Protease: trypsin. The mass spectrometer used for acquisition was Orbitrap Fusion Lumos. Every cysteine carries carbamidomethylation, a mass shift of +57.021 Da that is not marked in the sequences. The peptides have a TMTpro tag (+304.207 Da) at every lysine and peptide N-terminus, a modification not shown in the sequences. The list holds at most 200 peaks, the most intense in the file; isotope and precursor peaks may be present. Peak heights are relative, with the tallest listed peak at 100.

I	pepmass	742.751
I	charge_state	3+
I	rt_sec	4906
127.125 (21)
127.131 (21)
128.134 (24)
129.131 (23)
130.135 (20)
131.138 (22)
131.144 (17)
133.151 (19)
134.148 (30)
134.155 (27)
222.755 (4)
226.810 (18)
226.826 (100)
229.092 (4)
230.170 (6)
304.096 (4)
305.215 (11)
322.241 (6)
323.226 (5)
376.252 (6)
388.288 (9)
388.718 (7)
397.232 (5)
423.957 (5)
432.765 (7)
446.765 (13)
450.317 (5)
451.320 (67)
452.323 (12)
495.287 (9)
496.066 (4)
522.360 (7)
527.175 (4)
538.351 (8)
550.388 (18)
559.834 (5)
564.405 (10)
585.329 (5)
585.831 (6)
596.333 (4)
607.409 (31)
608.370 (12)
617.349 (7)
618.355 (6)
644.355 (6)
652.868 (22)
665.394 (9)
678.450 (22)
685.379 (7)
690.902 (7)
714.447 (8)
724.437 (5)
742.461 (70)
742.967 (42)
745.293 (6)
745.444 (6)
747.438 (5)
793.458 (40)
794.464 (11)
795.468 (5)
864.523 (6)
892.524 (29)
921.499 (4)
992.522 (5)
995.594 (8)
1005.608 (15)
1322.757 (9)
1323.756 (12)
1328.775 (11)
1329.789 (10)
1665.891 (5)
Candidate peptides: {"W(+3.99)IGQVLNNAEDAGVK": "90%"}
Modifications: oxidation to kynurenine on W1 | Chemical formula: C86[13C]14H162N22[15N]4O30 | Intensity explained: 50% | From protein: Serine hydroxymethyltransferase (glyA, Q6MLK1) | Species: Bdellovibrio bacteriovorus | Residues whose order the peaks leave open: N7-D11
Peak identities: y1 = 451.320 | b4 = 793.458 | y3 = 607.409 | reporter ion = 134.148 | b5 = 892.524 | reporter ion = 134.155 | reporter ion = 128.134 | reporter ion = 129.131 | reporter ion = 131.138 | y4 = 678.450 | reporter ion = 127.125 | reporter ion = 127.131 | reporter ion = 130.135 | reporter ion = 133.151 | y2 = 550.388 | reporter ion = 131.144 | b6 = 1005.608 | b2 = 608.370 | y1 M+1 = 452.323 | b4 M+1 = 794.464 | tag ion = 305.215 | b1 = 495.287 | b3 = 665.394 | a5 = 864.523 | b4 M+2 = 795.468